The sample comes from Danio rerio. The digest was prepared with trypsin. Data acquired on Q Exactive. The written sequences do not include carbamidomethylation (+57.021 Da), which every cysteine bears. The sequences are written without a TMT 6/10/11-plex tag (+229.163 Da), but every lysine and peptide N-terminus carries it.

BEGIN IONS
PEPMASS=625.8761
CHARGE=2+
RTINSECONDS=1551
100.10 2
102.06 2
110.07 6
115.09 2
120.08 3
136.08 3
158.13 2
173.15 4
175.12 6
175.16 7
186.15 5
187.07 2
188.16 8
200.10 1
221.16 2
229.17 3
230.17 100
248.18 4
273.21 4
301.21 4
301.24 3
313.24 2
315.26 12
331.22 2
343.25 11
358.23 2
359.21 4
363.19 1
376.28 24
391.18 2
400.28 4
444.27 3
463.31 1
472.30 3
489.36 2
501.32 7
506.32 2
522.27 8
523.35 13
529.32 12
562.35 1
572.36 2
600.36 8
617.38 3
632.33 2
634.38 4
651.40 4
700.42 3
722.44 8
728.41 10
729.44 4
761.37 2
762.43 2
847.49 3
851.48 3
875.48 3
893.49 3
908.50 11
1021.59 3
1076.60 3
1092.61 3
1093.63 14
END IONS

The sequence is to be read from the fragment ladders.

Taking the precursor at m/z 625.8761 with its charge of 2+, we get a neutral mass of 1249.738 Da.

Series: y; read from: C-terminus; start: water plus a proton (19.018):
y1 376.28: +357.26 = K(+229.16)
y2 523.35: +147.07 = F
y3 651.40: +128.05 = Q
y4 722.44: +71.04 = A
y5 851.48: +129.04 = E
y6 908.50: +57.02 = G
From the end of the y ladder to the whole peptide (MH+): 342.24 = L/I with the terminal +229.16

b series read N-terminus first; origin at a proton (1.007):
b1 343.25: +342.24 = L/I with the terminal +229.16
b2 400.28: +57.03 = G
b3 529.32: +129.04 = E
b4 600.36: +71.04 = A
b5 728.41: +128.05 = Q
b6 875.48: +147.07 = F
From the final b ion to the full peptide (MH+, water subtracted): 357.25 = K(+229.16)

Calculated mass 1249.744 Da; matched peptide IGEAQFK. The steps do not tell L from I, so the letters chosen there are not shown by the ladders.

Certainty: 0.99
Labelled peaks:
ion	m/z
whole tag	230.17
y1	376.28
y2	523.35
a1	315.26
b3	529.32
b1	343.25
y6	908.50
b5	728.41
b4	600.36
y4	722.44
a3	501.32
y3	651.40
y3-NH3	634.38
b2	400.28
b6	875.48
a5	700.42
immonium F	120.08
a6	847.49
y5	851.48
a4	572.36
immonium E	102.06
y2-NH3	506.32